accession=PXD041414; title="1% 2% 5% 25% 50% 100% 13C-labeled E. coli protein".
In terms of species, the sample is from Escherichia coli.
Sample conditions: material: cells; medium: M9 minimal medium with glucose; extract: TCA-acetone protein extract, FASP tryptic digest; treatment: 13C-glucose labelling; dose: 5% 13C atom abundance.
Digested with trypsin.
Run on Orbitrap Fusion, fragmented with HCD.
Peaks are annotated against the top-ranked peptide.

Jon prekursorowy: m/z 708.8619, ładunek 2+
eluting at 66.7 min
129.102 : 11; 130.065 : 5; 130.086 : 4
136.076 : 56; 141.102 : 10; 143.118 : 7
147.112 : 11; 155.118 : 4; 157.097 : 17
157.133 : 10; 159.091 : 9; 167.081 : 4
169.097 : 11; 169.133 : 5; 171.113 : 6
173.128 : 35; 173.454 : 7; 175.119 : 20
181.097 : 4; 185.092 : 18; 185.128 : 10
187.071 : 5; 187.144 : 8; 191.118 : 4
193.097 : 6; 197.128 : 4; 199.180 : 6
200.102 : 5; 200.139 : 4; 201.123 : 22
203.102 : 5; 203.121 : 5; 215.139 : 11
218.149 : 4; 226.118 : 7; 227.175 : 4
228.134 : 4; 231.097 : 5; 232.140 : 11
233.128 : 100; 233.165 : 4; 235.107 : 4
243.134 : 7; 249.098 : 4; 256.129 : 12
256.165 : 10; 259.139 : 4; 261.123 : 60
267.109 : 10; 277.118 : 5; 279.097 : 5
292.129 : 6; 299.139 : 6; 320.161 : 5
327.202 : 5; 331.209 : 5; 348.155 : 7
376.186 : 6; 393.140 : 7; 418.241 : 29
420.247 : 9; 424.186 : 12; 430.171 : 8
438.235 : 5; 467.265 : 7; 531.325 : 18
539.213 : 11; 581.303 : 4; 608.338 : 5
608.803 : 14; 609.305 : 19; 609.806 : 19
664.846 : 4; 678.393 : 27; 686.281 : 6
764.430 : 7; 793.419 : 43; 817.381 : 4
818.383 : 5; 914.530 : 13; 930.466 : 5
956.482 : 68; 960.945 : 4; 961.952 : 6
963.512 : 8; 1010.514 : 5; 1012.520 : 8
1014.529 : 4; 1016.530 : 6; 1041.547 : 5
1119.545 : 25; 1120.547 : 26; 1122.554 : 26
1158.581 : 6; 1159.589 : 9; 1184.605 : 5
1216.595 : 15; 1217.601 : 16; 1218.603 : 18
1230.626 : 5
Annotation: imm Y = 136.076, a2 = 173.128, y1 = 175.119, b2 = 201.123, y2 = 232.140, y3 = 331.209, internal SPY = 348.155, internal DFI = 376.186, y4 = 418.241, internal PYY = 424.186, y5 = 531.325, internal PYYD = 539.213, y10²⁺ = 608.803, y10²⁺ M+1 = 609.305, y10²⁺ M+2 = 609.806, y6 = 678.393, internal PYYDF = 686.281, y7 = 793.419, y8 = 956.482, y9 = 1119.545, y9 M+1 = 1120.547, y10 = 1216.595, y10 M+1 = 1217.601, y10 M+2 = 1218.603
Best hit: LSPYYDFISVGR
P(correct): 0.99
Modifications: none | Error: +0.5 ppm | Matched intensity: 44% | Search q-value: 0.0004 | Protein match: Sigma-E factor regulatory protein RseB (rseB, P0AFY0) | Protein's organism: Escherichia coli | Measured neutral mass: 1415.709 Da | Order not shown by the fragments: L1-S2